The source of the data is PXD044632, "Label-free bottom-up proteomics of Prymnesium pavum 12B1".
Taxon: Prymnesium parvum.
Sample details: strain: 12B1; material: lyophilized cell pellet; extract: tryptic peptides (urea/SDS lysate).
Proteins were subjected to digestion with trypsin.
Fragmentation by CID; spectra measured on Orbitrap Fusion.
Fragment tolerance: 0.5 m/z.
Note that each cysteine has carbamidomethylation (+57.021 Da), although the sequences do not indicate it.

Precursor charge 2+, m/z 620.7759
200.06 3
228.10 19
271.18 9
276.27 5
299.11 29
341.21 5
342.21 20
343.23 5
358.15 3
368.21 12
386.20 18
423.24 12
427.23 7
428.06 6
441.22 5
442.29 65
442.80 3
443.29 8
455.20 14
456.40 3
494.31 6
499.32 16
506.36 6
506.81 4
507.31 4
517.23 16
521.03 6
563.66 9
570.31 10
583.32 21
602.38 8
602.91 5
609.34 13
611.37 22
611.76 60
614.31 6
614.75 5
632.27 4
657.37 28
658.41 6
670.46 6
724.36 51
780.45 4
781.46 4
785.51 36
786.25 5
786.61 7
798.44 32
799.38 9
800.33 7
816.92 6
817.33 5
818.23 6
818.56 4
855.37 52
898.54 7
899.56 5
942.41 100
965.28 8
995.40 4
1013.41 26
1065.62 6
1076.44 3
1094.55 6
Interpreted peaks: 276.27: y2 | 423.24: y3 | 494.31: y4 | 609.34: y5 | 724.36: y6 | 855.37: y7 | 942.41: y8 | 1013.41: y9 | 563.66: y10^2 | 228.10: b3 | 299.11: b4 | 386.20: b5 | 517.23: b6 | 632.27: b7 | 818.23: b9 | 965.28: b10 | 1094.55: b11 | 995.40: y9-18 | 583.32: y11-18^2 | 368.21: b5-18 | 499.32: b6-18 | 614.31: b7-18 | 1076.44: b11-18 | 200.06: a3 | 271.18: a4 | 358.15: a5 | 611.76: precursor-18^2
Call: GGLASMDDAFEK 0.99
Modifications: none | Chemical formula: C52H81N13O20S | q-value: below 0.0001 | From protein: cellulose 1,4-beta-cellobiosidase (non-reducing end) (AB1Y20_002303, A0AB34JAQ8) | Species: Prymnesium parvum | Measured neutral mass: 1239.537 Da